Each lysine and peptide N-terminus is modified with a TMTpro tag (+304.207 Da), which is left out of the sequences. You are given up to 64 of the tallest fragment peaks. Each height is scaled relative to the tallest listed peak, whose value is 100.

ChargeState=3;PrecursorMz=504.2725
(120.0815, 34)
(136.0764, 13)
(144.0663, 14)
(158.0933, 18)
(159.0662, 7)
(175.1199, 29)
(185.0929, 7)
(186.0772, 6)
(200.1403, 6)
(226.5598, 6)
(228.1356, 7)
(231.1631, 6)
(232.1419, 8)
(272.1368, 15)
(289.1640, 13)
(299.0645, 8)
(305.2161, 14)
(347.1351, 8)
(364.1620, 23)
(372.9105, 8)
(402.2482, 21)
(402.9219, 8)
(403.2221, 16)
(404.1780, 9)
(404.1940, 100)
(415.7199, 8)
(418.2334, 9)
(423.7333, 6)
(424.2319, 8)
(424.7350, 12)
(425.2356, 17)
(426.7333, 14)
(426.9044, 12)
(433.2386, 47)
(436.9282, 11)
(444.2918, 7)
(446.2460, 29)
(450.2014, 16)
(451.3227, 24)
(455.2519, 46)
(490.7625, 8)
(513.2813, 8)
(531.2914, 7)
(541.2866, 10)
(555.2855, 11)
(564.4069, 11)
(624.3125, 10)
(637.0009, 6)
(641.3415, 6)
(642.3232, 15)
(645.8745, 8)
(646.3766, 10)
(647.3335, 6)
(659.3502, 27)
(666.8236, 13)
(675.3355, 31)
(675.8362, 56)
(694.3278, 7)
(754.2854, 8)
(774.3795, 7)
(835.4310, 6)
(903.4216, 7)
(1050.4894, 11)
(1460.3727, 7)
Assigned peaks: 175.12 -> y1+, 232.14 -> y2+, 289.16 -> y3+, 402.25 -> y4+, 531.29 -> y5+, 659.35 -> y6+, 774.38 -> y7+, 903.42 -> y8+, 1050.49 -> y9+, 231.16 -> b1++, 426.73 -> b4++, 490.76 -> b5++, 555.29 -> b6++, 158.09 -> y1-NH3+, 272.14 -> y3-NH3+, 513.28 -> y5-H2O+, 641.34 -> y6-H2O+, 642.32 -> y6-NH3+, 835.43 -> b4-NH3+, 228.14 -> internal-LGG, 120.08 -> imm. F, 305.22 -> whole tag
Proposed sequence: RFEDQELGGR
Conf.: firm
Other contenders: none in contention
Modifications: only the fixed ones | Elemental formula: C58[13C]7H104N18[15N]2O21 | Precursor mass error: +6.4 ppm | Matched intensity: 30% | Bonds covered: 9 of 9 | Organism: Mus musculus | Neutral mass: 1509.796 Da | Residues the ladder does not order: none

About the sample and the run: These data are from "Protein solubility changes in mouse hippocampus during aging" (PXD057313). The biological source of the sample is Mus musculus. Digest: trypsin. MS/MS on Orbitrap Exploris 480, fragmentation by HCD.